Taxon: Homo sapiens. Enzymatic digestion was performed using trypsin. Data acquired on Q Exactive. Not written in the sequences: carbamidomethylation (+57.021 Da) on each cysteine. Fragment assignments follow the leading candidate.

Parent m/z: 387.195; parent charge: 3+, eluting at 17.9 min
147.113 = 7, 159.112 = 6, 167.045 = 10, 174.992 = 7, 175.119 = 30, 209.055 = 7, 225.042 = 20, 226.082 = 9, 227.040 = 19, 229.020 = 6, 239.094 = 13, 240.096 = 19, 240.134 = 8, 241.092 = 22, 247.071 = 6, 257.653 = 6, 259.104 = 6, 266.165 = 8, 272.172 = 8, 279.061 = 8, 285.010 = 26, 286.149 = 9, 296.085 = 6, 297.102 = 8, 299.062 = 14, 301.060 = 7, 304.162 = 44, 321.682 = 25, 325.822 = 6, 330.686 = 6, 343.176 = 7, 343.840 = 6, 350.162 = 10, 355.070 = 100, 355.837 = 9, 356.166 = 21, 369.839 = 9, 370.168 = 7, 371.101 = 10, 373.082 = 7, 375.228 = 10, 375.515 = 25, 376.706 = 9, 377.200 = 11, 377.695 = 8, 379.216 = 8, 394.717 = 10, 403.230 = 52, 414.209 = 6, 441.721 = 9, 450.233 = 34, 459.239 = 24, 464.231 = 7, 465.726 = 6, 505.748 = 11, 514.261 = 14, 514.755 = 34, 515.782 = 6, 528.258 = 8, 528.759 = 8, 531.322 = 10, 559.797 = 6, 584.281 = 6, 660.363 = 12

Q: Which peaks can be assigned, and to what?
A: 175.119 is y1, 304.162 is y2, 403.230 is y3, 531.322 is y4, 266.165 is y4^2, 660.363 is y5, 330.686 is y5^2, 394.717 is y6^2, 459.239 is y7^2, 286.149 is y2-H2O, 257.653 is y4-NH3^2, 321.682 is y5-H2O^2, 450.233 is y7-H2O^2, 514.261 is y8-H2O^2, 514.755 is y8-NH3^2, 226.082 is b2-NH3, 370.168 is b6-H2O^2

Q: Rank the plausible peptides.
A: NQEQEKVER (99%)

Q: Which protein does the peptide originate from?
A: Eukaryotic translation initiation factor 3 subunit C-like protein (EIF3CL, B5ME19), residues 660 to 668; it is shared, with other genes numbering 1.

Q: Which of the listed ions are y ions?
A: y1, y2, y3, y4, y5, y6 and y7.